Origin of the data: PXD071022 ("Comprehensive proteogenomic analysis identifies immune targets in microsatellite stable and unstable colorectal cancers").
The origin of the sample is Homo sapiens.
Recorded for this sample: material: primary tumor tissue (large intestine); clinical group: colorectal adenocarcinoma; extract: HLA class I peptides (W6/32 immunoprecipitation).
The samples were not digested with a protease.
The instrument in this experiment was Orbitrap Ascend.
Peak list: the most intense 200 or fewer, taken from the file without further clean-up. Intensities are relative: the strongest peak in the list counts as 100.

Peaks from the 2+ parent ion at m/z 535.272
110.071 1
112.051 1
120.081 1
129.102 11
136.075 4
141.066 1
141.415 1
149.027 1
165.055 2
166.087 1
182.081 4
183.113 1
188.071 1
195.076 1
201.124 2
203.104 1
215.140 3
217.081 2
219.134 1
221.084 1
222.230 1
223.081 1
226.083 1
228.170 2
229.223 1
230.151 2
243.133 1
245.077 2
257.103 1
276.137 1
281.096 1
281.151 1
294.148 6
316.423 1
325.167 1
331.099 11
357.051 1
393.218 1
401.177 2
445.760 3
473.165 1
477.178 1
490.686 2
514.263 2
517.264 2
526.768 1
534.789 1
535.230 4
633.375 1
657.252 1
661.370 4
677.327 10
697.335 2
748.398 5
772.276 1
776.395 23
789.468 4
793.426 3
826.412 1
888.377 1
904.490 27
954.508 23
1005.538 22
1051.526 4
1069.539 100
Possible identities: {"DERIYVKM[+15.9949]": "99%"}
Chemical formula: C46H76N12O15S; Calculated mass: 1068.5274 Da; Share of listed intensity explained: 64%; Backbone bonds with an ion: 7 of 7; Taxon: Homo sapiens; Neutral mass: 1068.529 Da; Stretches of unproven order: none
Interpreted peaks: 294.15 -> y2 +KM[+15.9949] | 393.22 -> y3 +V | 954.51 -> y7 | 245.08 -> b2 +DE | 401.18 -> b3 +R | 514.26 -> b4 +I | 677.33 -> b5 +Y | 776.40 -> b6 +V | 904.49 -> b7 +K | 230.15 -> y2-64 | 276.14 -> y2-18 | 217.08 -> a2 | 748.40 -> a6 | 1069.54 -> parent | 136.08 -> immonium Y